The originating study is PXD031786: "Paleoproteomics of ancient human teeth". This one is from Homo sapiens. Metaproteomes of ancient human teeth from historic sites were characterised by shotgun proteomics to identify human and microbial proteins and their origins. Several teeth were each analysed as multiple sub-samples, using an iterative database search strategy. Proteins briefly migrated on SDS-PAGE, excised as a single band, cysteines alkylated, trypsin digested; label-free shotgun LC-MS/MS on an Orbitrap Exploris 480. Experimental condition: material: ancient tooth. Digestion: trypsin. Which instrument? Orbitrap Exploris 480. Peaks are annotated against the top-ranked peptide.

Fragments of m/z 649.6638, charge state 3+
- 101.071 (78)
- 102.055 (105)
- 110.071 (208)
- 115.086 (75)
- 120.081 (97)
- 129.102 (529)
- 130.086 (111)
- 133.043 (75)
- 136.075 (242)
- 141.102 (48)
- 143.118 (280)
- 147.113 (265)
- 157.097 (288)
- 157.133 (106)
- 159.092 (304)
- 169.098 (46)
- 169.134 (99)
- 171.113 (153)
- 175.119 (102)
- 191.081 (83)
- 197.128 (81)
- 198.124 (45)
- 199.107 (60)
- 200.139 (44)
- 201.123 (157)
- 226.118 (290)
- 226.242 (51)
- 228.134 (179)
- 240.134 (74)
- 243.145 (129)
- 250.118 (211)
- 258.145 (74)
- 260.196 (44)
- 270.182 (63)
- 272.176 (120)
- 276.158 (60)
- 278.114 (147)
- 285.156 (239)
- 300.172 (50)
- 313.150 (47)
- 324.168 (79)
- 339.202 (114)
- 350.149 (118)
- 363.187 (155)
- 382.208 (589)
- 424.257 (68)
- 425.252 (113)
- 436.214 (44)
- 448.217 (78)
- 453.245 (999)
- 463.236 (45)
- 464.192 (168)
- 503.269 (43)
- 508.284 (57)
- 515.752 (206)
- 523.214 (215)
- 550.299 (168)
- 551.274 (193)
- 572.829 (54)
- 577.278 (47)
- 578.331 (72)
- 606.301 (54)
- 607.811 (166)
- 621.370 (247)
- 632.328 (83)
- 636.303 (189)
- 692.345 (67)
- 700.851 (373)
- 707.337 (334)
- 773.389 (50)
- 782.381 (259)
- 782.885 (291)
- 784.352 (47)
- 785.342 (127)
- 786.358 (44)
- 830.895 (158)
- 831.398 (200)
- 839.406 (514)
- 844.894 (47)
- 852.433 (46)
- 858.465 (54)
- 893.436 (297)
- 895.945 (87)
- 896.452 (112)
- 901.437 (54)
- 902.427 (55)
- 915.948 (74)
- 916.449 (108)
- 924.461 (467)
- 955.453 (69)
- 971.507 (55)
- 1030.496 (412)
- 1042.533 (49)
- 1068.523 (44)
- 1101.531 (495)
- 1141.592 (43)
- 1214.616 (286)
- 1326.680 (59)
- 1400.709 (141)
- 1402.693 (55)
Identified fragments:
102.055 E immonium
110.071 H immonium
129.102 a(2)
130.086 y(1)-NH3
133.043 C(cam) immonium
136.075 Y immonium
143.118 internal GI-CO
147.113 y(1)
157.097 b(2)
159.092 W immonium
171.113 internal GI
200.139 internal IN-CO
228.134 internal IN
250.118 internal NY-CO
258.145 y(2)-H2O
270.182 b(3)
272.176 internal WL-CO
276.158 y(2)
278.114 internal NY
285.156 internal GIN
300.172 internal WL
324.168 internal HK(cm)
350.149 internal YW
363.187 y(3)
448.217 internal GINY
463.236 internal YWL
464.192 internal NYW
508.284 internal LAHK(cm)
515.752 y(8)++
523.214 y(4)
551.274 y(9)++
577.278 internal INYW
607.811 y(10)++
636.303 y(5)
692.345 y(11)-NH3++
700.851 y(11)++
707.337 y(6)
782.381 y(12)++
782.885 y(12)++ 13C
830.895 y(13)-NH3++
831.398 y(13)-NH3++ 13C
839.406 y(13)++
893.436 y(7)
895.945 y(14)++
896.452 y(14)++ 13C
915.948 y(15)-NH3++
916.449 y(15)-NH3++ 13C
924.461 y(15)++
1030.496 y(8)
1101.531 y(9)
1214.616 y(10)
1400.709 y(11)
Best candidate: VGINYWLAHK(cm)ALC(cam)SEK (0.75)
Precursor neutral mass: 1945.970 Da